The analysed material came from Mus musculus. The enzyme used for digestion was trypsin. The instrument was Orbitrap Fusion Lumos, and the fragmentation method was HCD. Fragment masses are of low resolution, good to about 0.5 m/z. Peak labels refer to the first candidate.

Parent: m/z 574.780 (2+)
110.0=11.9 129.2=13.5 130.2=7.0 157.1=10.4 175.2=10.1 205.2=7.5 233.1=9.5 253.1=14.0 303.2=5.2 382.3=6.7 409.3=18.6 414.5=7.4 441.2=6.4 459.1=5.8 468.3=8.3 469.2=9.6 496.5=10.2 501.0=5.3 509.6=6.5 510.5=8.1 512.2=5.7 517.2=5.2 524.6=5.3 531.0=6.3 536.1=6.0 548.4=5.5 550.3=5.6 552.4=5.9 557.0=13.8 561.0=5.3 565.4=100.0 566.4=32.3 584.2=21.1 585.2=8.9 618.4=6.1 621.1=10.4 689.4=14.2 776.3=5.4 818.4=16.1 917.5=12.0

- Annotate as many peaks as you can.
  y4 468.3; y5 565.4; y7^2+ 409.3; b4 469.2; b5 584.2; y1-18 157.1; y5-17 548.4; a4 441.2; y1 or a2 175.2; immonium H 110.0; b5 isotope 585.2

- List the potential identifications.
  MAEHDPPPVR [almost certain]